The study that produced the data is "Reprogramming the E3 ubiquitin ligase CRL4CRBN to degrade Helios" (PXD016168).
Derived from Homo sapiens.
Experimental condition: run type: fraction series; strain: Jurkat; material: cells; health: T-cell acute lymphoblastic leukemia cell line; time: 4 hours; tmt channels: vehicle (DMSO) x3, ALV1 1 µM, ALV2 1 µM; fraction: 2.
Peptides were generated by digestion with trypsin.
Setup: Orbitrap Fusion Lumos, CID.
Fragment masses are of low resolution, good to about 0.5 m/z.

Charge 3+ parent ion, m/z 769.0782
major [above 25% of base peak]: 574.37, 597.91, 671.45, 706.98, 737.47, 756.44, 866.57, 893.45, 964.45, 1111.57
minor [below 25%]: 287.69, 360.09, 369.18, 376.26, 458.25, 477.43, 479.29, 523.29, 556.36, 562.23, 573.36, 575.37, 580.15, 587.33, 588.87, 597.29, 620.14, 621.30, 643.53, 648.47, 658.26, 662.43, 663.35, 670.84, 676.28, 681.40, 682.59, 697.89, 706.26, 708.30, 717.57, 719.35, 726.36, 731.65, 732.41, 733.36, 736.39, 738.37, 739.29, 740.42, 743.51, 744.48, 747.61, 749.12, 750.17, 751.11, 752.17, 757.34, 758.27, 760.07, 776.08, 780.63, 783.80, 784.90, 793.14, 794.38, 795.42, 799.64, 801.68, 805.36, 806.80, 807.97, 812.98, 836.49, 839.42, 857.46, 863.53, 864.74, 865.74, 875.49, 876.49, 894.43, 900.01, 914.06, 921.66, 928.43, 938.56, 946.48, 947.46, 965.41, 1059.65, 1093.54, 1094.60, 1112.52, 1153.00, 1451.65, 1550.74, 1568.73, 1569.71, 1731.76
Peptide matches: {"YSDLTTLVAFPSSSVYPTK[TMT6plex]": "confident, 99%"}
Modifications: a TMT 6/10/11-plex tag on K19
Monoisotopic mass: 2304.2092 Da
Precursor error: +1.5 ppm
Share of listed intensity explained: 84%
Bonds covered: 11 of 18
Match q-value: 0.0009
Source protein: DNA replication licensing factor MCM3 (MCM3, P25205)
Observed mass: 2304.213 Da
Annotation: 376.26 (y(1)), 477.43 (y(2)), 574.37 (y(3)), 287.69 (y(3)^2+), 737.47 (y(4)), 369.18 (y(4)^2+), 597.91 (y(9)^2+), 671.45 (y(10)^2+), 706.98 (y(11)^2+), 756.44 (y(12)^2+), 812.98 (y(13)^2+), 863.53 (y(14)^2+), 914.06 (y(15)^2+), 580.15 (b(5)), 794.38 (b(7)), 893.45 (b(8)), 964.45 (b(9)), 1111.57 (b(10)), 1568.73 (b(15)), 784.90 (b(15)^2+), 1731.76 (b(16)), 866.57 (b(16)^2+), 719.35 (y(4)-H2O), 588.87 (y(9)-H2O^2+), 662.43 (y(10)-H2O^2+), 697.89 (y(11)-H2O^2+), 875.49 (b(8)-H2O), 946.48 (b(9)-H2O), 1093.54 (b(10)-H2O), 726.36 (b(14)-H2O^2+), 1550.74 (b(15)-H2O), 776.08 (b(15)-H2O^2+), 857.46 (b(16)-H2O^2+), 575.37 (y(3) 13C), 738.37 (y(4) 13C), 795.42 (b(7) 13C), 876.49 (b(8)-H2O 13C), 894.43 (b(8) 13C), 947.46 (b(9)-H2O 13C), 965.41 (b(9) 13C), 1094.60 (b(10)-H2O 13C), 1112.52 (b(10) 13C), 1569.71 (b(15) 13C)